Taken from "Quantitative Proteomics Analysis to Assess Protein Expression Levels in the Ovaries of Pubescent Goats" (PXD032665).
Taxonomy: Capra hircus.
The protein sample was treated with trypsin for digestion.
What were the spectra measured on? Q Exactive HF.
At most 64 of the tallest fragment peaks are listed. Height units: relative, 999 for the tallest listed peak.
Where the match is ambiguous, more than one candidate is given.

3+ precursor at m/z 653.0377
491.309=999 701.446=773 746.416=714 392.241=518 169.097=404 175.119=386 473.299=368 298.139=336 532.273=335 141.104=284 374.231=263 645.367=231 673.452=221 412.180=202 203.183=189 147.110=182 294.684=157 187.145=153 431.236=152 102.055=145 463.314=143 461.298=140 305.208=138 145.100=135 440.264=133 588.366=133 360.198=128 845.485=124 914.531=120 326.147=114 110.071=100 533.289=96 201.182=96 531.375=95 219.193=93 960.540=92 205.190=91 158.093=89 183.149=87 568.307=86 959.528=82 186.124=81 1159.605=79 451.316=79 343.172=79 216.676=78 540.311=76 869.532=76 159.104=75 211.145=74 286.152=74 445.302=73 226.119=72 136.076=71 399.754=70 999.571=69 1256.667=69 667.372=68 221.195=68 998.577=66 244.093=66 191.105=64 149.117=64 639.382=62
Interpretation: (itraq8)-SVPLPAENVTITAGQR
ID confidence: 0.99
Modifications: an iTRAQ 8-plex tag on the N-terminus | Formula: C78[13C]7H145N24[15N]O27 | Mass error: -1.7 ppm | Intensity explained: 63% | Bond coverage: 13 of 15 | Observed mass: 1956.091 Da | Residues whose order the peaks leave open: I11-T12, G14-Q15
Assigned peaks: 175.12 y1, 360.20 y3, 431.24 y4, 645.37 y6, 746.42 y7, 845.49 y8, 959.53 y9, 1159.61 y11, 1256.67 y12, 392.24 b1, 491.31 b2, 588.37 b3, 701.45 b4, 869.53 b6, 998.58 b7, 158.09 y1-NH3, 286.15 y2-NH3, 343.17 y3-NH3, 473.30 b2-H2O, 463.31 a2, 673.45 a4, 169.10 int. PA, 183.15 int. PL-CO, 211.15 int. PL, 244.09 int. EN, 298.14 int. PAE, 412.18 int. PAEN, 102.06 imm. E, 960.54 y9 iso1